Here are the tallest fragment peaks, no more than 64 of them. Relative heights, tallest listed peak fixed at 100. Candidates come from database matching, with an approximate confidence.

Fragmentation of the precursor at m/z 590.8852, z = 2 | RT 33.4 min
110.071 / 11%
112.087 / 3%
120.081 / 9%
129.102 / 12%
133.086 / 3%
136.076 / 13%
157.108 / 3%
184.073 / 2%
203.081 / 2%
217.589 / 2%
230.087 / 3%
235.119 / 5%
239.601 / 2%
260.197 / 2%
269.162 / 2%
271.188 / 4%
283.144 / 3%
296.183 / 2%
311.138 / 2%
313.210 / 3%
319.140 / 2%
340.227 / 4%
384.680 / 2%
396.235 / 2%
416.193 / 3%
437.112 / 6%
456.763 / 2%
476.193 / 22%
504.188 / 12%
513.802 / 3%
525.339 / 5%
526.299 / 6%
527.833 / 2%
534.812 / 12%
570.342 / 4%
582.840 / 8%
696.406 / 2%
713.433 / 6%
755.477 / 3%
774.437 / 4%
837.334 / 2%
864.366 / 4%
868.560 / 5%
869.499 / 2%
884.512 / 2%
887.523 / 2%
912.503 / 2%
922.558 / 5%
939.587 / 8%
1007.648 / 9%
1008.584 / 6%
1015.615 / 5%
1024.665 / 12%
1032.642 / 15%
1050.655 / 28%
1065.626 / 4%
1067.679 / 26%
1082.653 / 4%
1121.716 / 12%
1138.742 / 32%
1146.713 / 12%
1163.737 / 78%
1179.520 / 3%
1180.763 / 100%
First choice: RRLPRELKI
Confidence: high, 90%
Other candidates: nothing close
Chemical formula: C52H97N19O12; Monoisotopic mass: 1179.7564 Da; Intensity explained: 27%; Cleavages seen: 6 of 8; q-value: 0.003; Source protein: DNA-directed RNA polymerase III subunit RPC7-like (POLR3GL, Q9BT43); Residues: 111-119; Protein's organism: Homo sapiens; Precursor neutral mass: 1179.756 Da; Stretches of unproven order: P4-R5, E6-L7
Fragment ions:
y2 +KI: 260.20
y6: 755.48
y7 +L: 868.56
y8 +R: 1024.67
b2 +RR: 313.21
b5(2+) +LPR: 340.23
b8(2+) +ELK: 525.34
b2-17: 296.18
b6-17(2+): 396.24
b8-17: 1032.64
prec: 1180.76
imm. R-17: 112.09

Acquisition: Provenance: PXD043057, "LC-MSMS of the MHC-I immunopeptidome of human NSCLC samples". The sample was prepared from Homo sapiens. The sample: material: lung tumor tissue; clinical group: non-small cell lung carcinoma; extract: MHC class I immunoprecipitation (W6/32), eluted peptides. The experiment did not involve protease digestion of the sample. MS/MS acquired on orbitrap.